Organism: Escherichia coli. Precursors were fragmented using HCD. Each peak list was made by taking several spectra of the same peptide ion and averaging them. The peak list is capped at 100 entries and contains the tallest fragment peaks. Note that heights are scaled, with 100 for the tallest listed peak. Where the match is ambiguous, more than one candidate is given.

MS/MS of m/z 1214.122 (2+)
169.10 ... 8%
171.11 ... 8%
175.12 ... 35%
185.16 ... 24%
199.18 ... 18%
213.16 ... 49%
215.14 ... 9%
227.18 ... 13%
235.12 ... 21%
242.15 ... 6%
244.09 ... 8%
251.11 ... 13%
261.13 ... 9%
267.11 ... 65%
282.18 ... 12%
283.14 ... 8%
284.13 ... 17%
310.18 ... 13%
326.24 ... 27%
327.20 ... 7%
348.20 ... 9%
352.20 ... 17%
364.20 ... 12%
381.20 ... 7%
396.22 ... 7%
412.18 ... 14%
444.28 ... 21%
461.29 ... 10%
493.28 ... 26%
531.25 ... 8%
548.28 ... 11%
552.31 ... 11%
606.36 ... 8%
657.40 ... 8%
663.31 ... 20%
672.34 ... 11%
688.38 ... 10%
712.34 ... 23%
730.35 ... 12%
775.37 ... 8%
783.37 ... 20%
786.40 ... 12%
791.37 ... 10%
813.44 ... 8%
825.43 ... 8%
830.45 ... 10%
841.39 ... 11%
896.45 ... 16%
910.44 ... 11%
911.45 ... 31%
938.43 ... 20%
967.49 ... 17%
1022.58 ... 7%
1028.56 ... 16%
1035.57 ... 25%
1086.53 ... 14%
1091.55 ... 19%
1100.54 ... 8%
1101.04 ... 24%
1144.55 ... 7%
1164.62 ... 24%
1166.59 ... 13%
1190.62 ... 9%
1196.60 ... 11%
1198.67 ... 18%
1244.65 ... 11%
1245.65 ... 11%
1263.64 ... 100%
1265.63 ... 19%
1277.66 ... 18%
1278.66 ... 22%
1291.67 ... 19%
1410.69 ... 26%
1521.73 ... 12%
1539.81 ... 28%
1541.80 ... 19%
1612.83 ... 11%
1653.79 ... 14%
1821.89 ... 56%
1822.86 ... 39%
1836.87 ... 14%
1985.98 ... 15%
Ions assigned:
ion	m/z
y2+ +YK	310.18
y4+ +EL	552.31
y5+ +C(cam)	712.34
y6+ +A	783.37
y7+ +L	896.45
y8+ +A	967.49
y10+ +AQ	1166.59
y11+ +P	1263.64
y12+ +F	1410.69
y14+ +DQ	1653.79
y16+ +PA	1821.89
y16++	911.45
y19++ +P(diox)HI	1101.04
b2+ +LL	227.18
b4+ +P(diox)H	493.28
b5+ +I	606.36
b10+	1164.62
y11-H2O+	1245.65
y13-NH3+	1521.73
b11-NH3+	1244.65
a2+	199.18
internal IPA	282.18
internal PAD	284.13
internal HIP	348.20
internal PADQ	412.18
internal P(diox)HIPA	548.28
internal P(diox)HIPAD	663.31
Candidate: LLP(diox)HIPADQFPAQALAC(cam)ELYK (secure)
Elemental formula: C111H171N27O32S
Theoretical neutral mass: 2426.2304 Da
Share of listed intensity explained: 40%
Bonds covered: 13 of 20
Protein: Tryptophanase (tnaA, P0A853)
Position in protein: 367-387
Stretches of unproven order: P3-H4, P6-A7, D8-Q9, A12-Q13, E18-L19, Y20-K21